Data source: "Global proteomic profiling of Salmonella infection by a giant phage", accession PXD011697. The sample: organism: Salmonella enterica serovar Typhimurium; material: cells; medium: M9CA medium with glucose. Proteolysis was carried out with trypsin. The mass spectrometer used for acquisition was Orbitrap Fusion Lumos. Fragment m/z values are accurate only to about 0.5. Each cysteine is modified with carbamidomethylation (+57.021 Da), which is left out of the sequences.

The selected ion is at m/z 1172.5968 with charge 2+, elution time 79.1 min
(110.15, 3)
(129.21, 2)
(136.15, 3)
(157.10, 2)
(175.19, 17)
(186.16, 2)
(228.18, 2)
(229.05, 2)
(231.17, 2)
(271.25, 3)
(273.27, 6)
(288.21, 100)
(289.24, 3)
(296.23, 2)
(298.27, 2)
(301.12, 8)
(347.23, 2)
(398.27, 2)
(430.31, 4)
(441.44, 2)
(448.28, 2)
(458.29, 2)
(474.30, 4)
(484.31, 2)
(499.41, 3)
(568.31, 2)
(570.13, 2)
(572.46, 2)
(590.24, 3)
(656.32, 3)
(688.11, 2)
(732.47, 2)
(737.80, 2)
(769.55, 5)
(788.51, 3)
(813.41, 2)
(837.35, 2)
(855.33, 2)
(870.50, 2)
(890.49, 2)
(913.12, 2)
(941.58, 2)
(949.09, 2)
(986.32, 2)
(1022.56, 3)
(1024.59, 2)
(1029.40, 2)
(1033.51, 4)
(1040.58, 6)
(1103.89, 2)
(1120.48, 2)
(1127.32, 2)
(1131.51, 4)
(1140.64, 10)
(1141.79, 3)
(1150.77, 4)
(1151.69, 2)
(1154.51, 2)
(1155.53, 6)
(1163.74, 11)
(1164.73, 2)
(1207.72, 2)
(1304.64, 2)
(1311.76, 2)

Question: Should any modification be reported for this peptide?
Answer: None.

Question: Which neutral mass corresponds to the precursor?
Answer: 2343.179 Da; that is (m/z − 1.00728) times 2.

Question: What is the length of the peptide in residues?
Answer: A total of 20 residues.

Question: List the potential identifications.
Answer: HYFGINWDRDVATPVVADIR
Est. probability: 0.99

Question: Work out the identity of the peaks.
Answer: 288.21 is y2, 175.19 is y1, 1163.74 is p-H2O++, 301.12 is b2, 273.27 is a2, 1040.58 is y10, 1155.53 is y11, 769.55 is y7, 430.31 is b3-H2O, 474.30 is y4, 1033.51 is b8, 271.25 is y2-NH3, 656.32 is y12++, 590.24 is a5, 136.15 is Imm-Y, 870.50 is y8, 732.47 is b6, 941.58 is y9, 949.09 is y17++, 1304.64 is b10

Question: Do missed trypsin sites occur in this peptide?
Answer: Missed after R9; count 1.

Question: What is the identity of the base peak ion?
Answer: The signal at m/z 288.21 corresponds to y2, namely the last 2 residues (IR), charge 1+.